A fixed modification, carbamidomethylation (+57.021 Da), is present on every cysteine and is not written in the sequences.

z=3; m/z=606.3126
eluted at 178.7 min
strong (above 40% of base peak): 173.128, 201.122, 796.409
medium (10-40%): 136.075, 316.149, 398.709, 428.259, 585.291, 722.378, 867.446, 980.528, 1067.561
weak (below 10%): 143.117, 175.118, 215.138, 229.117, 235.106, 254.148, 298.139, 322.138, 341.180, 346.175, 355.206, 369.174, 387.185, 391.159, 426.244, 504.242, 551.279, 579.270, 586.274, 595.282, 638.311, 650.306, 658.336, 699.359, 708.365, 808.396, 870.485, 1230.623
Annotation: imm(Y) (136.075), a2 (173.128), b2 (201.122), int. LD (229.117), int. AY (235.106), b3-H2O (298.139), b3 (316.149), int. SAY (322.138), y3 (355.206), int. DISA (387.185), y7^2 (398.709), y4 (426.244), int. PLCAH (579.270), y5 (586.274), int. PLCAHA (650.306), y6 (699.359), y7 (796.409), y8 (867.446), y9 (980.528), y10 (1067.561), y11 (1230.623)
Candidates, best first:
1. SLDISAYSLAPLCAHAK - confident
Modifications: only the fixed ones | Chemical formula: C80H129N21O25S | Calculated monoisotopic mass: 1815.9189 Da | Mass error: -1.6 ppm | Share of listed intensity explained: 79% | Cleavages seen: 11 of 16 | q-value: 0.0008 | Order taken from the database: S1-L2, I4-A6, H15-K17

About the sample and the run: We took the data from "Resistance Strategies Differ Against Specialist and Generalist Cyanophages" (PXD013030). Enzymatic digestion was performed using trypsin. Data were collected with HCD fragmentation on Q Exactive.